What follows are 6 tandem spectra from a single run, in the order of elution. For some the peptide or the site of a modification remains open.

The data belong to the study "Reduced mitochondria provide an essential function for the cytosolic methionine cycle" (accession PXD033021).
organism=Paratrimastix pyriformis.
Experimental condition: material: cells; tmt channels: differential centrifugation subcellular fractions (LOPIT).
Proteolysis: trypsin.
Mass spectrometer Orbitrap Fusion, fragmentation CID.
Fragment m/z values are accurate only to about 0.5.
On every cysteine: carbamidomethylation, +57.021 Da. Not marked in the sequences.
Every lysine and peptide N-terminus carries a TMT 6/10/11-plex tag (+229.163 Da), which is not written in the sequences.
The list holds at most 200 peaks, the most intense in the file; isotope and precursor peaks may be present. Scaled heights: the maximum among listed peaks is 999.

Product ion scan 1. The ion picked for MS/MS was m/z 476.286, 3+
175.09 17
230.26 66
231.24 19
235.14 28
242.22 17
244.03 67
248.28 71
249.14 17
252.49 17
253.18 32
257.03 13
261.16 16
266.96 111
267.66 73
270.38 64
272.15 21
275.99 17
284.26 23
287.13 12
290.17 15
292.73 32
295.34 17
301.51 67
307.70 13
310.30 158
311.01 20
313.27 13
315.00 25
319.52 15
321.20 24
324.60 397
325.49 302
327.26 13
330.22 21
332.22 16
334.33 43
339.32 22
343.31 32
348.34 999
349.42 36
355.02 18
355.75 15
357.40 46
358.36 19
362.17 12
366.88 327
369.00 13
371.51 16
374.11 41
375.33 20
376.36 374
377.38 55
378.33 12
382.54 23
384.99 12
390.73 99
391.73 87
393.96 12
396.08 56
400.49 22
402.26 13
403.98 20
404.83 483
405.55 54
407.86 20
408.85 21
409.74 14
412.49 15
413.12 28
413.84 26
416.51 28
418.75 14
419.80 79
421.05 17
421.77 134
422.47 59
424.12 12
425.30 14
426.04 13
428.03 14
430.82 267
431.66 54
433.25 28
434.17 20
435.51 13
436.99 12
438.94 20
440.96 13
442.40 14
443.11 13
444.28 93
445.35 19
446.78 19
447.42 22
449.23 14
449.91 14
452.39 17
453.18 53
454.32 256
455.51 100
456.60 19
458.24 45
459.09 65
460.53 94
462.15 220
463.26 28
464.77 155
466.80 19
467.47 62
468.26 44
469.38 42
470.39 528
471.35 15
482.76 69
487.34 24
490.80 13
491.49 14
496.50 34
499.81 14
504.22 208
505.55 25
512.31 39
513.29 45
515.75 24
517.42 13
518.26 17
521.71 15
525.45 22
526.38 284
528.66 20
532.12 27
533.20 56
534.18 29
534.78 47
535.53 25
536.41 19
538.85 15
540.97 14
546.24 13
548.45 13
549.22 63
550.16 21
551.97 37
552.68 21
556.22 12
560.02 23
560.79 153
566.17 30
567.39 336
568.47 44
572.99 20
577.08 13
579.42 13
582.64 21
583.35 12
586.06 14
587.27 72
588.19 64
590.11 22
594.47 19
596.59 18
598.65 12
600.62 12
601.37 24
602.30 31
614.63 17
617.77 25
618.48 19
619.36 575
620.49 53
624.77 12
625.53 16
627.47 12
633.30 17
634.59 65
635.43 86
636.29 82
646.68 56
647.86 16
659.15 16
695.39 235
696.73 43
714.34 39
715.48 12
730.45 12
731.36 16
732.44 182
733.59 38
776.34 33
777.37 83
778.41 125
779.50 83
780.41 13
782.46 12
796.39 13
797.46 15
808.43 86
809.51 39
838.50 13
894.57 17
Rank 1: HSIQLN[+0.9840]QK
Chance of being right: 0.80
Competing matches: HSIQLNQ[+0.9840]K - 0.20
The fragments leave the site open.
Explained peaks, taking the likeliest candidate: 310.30 y3^2, 348.34 b4^2, 366.88 y4^2, 376.36 y1, 377.38 y1 13C, 404.83 b5^2, 430.82 y5^2, 454.32 b2, 455.51 b2 13C, 462.15 b6^2, 470.39 parent-H2O^3, 504.22 y2, 526.38 b7^2, 567.39 b3, 568.47 b3 13C, 619.36 y3, 620.49 y3 13C, 695.39 b4, 732.44 y4, 733.59 y4 13C, 808.43 b5, 809.51 b5 13C

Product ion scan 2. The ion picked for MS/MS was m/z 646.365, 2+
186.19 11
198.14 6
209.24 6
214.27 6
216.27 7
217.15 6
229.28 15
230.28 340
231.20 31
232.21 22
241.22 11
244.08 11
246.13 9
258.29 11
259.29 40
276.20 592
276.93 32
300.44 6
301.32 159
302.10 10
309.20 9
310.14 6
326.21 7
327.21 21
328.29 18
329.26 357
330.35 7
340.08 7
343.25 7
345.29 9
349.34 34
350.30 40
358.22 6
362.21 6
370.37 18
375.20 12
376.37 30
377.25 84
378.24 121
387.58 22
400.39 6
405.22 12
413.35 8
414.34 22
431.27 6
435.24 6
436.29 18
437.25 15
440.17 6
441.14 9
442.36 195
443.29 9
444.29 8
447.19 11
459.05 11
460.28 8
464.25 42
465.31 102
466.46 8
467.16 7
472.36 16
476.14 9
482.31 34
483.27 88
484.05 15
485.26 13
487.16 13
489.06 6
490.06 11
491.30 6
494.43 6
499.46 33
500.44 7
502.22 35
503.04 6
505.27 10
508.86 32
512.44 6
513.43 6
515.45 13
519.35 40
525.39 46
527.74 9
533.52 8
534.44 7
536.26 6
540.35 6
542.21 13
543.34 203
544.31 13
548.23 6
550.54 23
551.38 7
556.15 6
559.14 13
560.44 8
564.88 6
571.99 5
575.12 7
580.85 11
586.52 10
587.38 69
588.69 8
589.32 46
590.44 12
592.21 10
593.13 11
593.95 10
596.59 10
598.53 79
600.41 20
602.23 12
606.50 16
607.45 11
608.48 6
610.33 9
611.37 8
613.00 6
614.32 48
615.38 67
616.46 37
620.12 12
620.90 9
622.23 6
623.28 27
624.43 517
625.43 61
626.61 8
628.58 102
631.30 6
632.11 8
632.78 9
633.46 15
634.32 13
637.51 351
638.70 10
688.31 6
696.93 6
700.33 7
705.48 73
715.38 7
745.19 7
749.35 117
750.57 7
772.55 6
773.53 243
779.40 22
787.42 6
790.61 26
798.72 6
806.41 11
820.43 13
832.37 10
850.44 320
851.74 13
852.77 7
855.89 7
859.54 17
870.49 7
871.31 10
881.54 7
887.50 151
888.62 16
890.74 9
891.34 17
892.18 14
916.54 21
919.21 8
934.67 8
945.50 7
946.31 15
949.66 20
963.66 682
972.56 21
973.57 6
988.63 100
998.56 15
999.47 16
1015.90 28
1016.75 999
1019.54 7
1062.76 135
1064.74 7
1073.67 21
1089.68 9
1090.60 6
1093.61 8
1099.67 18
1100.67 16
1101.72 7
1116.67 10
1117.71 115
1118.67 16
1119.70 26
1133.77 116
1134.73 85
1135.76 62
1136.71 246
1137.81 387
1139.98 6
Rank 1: VLTVMNQ[+0.9840]TR
Chance of being right: 0.99
Explained peaks: 276.20 y2, 301.32 a1, 329.26 b1, 414.34 a2, 442.36 b2, 443.29 b2 13C, 482.31 y8^2, 502.22 y4-NH3, 503.04 y4-NH3 13C, 519.35 y4, 525.39 b3-H2O, 543.34 b3, 544.31 b3 13C, 624.43 b4-H2O, 625.43 b4-H2O 13C, 637.51 parent-H2O^2, 749.35 y6, 773.53 b5, 850.44 y7, 887.50 b6, 888.62 b6 13C, 963.66 y8, 988.63 a7, 1016.75 b7, 1117.71 b8, 1118.67 b8 13C

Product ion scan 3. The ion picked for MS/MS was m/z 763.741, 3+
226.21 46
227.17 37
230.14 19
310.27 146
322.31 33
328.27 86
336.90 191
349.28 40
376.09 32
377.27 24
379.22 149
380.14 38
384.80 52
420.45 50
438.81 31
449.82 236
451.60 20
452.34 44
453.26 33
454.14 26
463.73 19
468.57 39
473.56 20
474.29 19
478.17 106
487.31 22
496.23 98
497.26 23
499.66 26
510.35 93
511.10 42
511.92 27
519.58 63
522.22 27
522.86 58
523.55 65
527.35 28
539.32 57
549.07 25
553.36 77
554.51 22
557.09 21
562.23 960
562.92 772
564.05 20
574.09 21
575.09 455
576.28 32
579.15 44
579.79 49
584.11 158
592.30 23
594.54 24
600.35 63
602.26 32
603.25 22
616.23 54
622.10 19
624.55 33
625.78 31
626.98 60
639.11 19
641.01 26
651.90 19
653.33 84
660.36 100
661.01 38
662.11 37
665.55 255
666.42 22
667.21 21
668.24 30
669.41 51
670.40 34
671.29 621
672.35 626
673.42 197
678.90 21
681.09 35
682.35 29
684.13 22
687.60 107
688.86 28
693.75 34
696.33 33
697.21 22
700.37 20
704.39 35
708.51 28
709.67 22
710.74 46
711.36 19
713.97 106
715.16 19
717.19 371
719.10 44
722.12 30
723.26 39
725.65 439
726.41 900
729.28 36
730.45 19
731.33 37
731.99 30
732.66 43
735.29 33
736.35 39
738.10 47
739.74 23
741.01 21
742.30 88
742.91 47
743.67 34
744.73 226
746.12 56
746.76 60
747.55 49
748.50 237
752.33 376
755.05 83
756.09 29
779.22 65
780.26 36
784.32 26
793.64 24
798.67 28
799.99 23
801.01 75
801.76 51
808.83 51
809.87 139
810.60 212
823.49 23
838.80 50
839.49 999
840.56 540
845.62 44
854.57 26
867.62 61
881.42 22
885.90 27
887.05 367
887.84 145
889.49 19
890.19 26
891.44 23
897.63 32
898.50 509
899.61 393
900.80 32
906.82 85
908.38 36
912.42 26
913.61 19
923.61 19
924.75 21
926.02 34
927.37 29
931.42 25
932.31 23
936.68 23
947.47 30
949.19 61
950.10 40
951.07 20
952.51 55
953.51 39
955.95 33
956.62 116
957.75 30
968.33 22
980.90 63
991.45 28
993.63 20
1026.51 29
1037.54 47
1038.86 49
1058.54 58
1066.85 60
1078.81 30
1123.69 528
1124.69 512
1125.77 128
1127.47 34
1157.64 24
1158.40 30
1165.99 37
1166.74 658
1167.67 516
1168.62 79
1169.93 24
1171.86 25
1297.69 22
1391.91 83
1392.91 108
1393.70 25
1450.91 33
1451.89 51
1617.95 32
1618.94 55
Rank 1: AVEAAPAPTEPQPQ[+0.9840]PPVGFR
Chance of being right: 0.95
Explained peaks: 336.90 y6^2, 379.22 y3, 380.14 y3 13C, 449.82 y8^2, 478.17 y4, 562.23 y10^2, 575.09 y5 or b10-H2O^2, 584.11 b10^2, 600.35 b4, 653.33 b5-H2O, 671.29 b5, 672.35 y6, 673.42 y6 13C, 687.60 b12-H2O^2, 725.65 y13^2, 744.73 b13^2, 809.87 y15^2 or b14^2, 839.49 b7, 840.56 b7 13C, 898.50 y8, 906.82 b16^2, 1026.51 y9, 1037.54 b9, 1123.69 y10, 1166.74 b10, 1167.67 b10 13C, 1391.91 b12, 1617.95 b14

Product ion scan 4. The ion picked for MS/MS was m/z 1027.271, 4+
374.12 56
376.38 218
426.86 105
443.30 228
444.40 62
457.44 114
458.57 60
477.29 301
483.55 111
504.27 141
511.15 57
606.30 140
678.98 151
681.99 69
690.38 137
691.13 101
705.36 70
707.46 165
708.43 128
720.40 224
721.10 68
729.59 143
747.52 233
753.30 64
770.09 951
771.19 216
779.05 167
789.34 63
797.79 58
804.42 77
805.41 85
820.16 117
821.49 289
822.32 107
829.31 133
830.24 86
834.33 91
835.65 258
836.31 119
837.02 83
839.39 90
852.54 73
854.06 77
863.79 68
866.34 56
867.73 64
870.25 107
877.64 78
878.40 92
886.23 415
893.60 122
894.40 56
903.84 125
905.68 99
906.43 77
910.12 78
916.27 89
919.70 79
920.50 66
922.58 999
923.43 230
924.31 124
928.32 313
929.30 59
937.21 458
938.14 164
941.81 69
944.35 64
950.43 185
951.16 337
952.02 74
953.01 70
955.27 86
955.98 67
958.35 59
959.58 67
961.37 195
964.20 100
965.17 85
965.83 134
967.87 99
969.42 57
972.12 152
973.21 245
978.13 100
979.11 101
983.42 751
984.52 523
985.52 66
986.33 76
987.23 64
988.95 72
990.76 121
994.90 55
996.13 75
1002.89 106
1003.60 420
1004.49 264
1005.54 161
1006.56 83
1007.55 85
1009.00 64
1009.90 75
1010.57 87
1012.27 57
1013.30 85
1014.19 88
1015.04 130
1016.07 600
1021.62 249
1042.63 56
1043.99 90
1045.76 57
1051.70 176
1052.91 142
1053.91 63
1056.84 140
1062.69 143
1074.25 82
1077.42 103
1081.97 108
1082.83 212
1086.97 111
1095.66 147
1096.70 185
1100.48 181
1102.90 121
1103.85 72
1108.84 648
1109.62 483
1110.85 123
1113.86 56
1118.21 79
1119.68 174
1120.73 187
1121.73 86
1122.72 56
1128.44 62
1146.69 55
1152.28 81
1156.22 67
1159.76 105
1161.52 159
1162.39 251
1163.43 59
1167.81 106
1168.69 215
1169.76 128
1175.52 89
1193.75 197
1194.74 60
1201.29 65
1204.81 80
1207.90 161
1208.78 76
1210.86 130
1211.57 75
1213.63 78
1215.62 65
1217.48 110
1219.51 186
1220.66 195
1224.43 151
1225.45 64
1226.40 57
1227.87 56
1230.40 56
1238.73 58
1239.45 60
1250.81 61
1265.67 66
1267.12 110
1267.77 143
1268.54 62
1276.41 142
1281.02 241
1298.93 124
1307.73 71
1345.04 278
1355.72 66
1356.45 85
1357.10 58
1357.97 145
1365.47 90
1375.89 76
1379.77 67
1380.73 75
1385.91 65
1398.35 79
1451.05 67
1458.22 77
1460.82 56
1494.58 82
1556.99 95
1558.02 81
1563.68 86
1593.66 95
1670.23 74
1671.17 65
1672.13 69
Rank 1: AAAPENSLPLYTVLTM[+15.9949]SGTASEYNN[+0.9840]GSVVTNTETK
Chance of being right: 0.75
Competing matches: AAAPENSLPLYTVLTM[+15.9949]SGTASEYN[+0.9840]NGSVVTNTETK - 0.10
The fragments leave the site open.
Explained peaks, taking the likeliest candidate: 376.38 y1, 443.30 b3, 444.40 b3 13C, 477.29 y2, 606.30 y3, 690.38 y4-NH3 or y11^2, 707.46 y4, 804.42 y5-NH3, 821.49 y5, 822.32 y5 13C, 886.23 b15^2, 922.58 y6, 923.43 y6 13C, 937.21 y15^2, 983.42 b8, 984.52 b8 13C, 1021.62 y7, 1051.70 y18^2, 1108.84 b20-H2O^2, 1120.73 y8, 1121.73 y8 13C, 1168.69 y20^2, 1193.75 b10, 1194.74 b10 13C, 1379.77 y11

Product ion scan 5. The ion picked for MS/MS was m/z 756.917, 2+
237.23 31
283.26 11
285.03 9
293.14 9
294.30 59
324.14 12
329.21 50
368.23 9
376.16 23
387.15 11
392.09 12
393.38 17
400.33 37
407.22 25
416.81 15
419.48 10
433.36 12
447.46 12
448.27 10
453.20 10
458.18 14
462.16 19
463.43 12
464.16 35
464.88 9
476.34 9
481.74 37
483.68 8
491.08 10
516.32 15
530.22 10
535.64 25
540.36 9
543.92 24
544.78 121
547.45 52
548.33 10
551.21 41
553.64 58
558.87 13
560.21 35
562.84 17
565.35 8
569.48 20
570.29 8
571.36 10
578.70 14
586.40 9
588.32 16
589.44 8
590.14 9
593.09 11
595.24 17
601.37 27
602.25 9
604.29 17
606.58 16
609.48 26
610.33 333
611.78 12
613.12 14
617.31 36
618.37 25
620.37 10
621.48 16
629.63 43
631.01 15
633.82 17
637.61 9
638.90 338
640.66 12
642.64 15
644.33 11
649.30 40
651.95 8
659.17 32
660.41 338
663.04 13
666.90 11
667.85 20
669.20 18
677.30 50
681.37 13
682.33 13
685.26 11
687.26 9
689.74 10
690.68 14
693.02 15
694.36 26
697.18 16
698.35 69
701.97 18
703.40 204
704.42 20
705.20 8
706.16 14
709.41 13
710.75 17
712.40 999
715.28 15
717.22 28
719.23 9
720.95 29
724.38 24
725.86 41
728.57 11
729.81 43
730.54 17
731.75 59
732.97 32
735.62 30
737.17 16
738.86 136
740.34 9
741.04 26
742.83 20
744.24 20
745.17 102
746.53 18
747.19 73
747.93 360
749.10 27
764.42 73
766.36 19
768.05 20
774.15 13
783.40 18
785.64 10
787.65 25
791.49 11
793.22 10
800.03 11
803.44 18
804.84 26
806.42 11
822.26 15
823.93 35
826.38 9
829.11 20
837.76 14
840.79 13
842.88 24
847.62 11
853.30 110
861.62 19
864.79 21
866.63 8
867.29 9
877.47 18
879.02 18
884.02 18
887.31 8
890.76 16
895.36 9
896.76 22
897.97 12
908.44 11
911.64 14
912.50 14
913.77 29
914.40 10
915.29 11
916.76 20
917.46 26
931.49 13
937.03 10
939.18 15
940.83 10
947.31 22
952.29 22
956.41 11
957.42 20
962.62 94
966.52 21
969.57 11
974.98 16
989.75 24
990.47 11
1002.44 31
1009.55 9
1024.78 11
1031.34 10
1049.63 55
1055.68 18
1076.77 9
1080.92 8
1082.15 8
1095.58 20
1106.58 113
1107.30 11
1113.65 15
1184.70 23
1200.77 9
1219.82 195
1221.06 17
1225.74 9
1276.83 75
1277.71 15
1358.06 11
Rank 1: VAFISGGTSGIGFA
Chance of being right: 0.99
Explained peaks: 237.23 y2, 294.30 y3, 329.21 b1, 400.33 b2, 407.22 y4, 464.16 y5, 547.45 b3, 548.33 b3 13C, 551.21 y6, 660.41 b4, 747.93 parent-H2O^2, 853.30 y10, 962.62 b8, 966.52 y11, 1049.63 b9, 1095.58 y12-H2O, 1106.58 b10, 1184.70 y13, 1219.82 b11, 1276.83 b12, 1277.71 b12 13C

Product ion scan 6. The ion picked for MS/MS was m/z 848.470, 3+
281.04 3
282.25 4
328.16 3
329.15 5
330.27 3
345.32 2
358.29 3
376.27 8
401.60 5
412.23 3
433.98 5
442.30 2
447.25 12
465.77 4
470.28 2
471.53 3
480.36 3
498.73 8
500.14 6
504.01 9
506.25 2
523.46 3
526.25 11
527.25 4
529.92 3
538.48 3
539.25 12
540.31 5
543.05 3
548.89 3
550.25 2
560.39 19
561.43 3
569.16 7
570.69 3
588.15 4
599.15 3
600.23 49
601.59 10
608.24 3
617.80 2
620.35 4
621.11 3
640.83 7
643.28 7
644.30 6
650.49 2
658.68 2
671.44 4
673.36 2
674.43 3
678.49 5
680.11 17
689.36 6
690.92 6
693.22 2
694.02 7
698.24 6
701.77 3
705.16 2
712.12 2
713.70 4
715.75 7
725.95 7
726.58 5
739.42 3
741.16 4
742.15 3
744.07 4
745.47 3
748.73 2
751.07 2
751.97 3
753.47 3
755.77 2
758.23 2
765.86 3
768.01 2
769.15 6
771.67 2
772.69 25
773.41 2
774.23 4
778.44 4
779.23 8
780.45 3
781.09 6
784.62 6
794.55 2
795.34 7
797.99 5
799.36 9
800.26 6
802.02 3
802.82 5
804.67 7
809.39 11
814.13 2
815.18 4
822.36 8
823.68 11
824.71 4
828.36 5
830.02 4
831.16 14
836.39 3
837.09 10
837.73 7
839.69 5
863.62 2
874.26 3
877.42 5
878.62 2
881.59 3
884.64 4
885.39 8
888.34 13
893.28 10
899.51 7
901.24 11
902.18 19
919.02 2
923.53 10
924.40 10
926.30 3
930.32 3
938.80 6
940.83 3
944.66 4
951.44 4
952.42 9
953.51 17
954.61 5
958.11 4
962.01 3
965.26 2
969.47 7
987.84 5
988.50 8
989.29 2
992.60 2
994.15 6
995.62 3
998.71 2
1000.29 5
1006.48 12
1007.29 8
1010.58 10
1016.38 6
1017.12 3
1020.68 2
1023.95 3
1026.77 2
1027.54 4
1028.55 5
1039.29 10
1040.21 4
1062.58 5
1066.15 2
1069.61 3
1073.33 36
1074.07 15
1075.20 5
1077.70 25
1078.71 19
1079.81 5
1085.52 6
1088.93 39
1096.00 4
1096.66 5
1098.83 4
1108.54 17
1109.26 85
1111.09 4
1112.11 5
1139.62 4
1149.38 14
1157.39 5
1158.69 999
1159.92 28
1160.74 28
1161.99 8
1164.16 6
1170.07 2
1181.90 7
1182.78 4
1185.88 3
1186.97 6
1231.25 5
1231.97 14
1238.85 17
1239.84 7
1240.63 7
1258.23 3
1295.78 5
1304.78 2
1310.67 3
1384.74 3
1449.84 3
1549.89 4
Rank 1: QPAPAQALAPIASEAEAEGLAVPL
Chance of being right: 0.60
Competing matches: anything else - 0.40
Explained peaks: 1073.33 b20^2, 1077.70 b9, 1078.71 b9 13C